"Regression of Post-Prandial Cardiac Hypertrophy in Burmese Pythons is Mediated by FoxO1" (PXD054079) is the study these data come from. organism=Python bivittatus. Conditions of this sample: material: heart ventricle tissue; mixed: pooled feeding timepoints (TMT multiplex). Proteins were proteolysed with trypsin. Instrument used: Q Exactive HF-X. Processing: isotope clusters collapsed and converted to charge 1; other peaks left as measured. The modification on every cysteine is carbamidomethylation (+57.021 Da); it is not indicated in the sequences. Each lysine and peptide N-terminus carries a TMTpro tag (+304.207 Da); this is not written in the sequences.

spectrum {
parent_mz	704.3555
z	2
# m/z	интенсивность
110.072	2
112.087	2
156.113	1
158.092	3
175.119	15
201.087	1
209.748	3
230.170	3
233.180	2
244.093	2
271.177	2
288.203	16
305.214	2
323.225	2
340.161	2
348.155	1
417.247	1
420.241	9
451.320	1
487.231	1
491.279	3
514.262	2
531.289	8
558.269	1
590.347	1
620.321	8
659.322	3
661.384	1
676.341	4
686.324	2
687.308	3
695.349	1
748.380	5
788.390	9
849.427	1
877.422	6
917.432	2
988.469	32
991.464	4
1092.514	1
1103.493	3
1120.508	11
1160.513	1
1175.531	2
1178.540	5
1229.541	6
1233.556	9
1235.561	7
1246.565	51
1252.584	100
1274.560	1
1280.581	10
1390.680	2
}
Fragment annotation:
imm(R-17) 112.09
y1-17 158.09
y1 175.12
y2-17 271.18
y2 288.20
tag ion 305.21
y3 417.25
b1 420.24
b2 491.28
y4-17 514.26
y4 531.29
b3 620.32
p-18(2+) 695.35
b4 748.38
y6 788.39
a5 849.43
b5 877.42
y7 917.43
y8 988.47
b6 991.46
a7 1092.51
b7 1120.51
Sequences that fit:
1. DAEQENELR (99%)
Elemental formula: C51[13C]7H95N15[15N]2O23 | Calculated mass: 1406.6962 Da | Bond coverage: 8 of 8 | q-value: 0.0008 | Protein match: Formin-like protein 3 (FMNL3, A0A9F2N5M0) | Precursor neutral mass: 1406.696 Da | Residues the ladder does not order: none